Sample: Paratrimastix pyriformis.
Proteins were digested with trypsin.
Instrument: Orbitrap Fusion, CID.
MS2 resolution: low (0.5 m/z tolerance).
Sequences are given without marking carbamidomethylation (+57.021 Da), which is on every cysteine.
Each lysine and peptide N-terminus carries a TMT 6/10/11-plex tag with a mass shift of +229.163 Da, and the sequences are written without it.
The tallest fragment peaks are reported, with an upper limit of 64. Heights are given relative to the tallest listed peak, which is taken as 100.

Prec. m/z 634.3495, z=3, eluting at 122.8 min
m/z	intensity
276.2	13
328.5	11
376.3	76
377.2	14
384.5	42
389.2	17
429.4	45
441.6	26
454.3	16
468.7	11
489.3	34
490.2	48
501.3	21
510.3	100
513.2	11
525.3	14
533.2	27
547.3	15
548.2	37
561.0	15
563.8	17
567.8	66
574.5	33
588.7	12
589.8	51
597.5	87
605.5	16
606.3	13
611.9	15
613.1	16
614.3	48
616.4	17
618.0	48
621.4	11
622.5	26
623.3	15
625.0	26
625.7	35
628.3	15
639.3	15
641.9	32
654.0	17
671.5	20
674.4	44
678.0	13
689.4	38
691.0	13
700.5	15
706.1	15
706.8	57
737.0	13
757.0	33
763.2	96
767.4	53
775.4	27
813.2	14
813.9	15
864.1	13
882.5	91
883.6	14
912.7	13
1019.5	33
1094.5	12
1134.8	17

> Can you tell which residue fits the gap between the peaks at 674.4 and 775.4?
The peaks are 101.0 apart, matching threonine (T) with residue mass 101.0.

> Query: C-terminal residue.
Arginine, symbol R.

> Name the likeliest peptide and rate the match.
QAPLQDPFTGDLITR [almost certain, 99%]

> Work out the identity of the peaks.
- y9^2+, 510.3
- b6, 882.5
- y10^2+, 567.8
- b5, 767.4
- b7^2+, 490.2
- b9^2+, 614.3
- b2, 429.4
- y6, 674.4
- y9, 1019.5
- b12^2+, 757.0
- y7, 775.4
- y3, 389.2
- b8^2+, 563.8
- b9-H2O^2+, 605.5
- b4, 639.3
- parent-H2O^3+, 628.3
- b11^2+, 700.5
- b6 iso1, 883.6
- b14^2+, 864.1
- y2, 276.2
- y13^2+, 737.0
- b4-H2O, 621.4

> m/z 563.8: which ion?
Assignment for m/z 563.8: b8^2+, i.e. the first 8 residues (QAPLQDPF), charge 2+.

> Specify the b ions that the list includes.
b2, b4, b5, b6, b7, b8, b9, b11, b12 and b14.

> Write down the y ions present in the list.
y2, y3, y6, y7, y9, y10 and y13.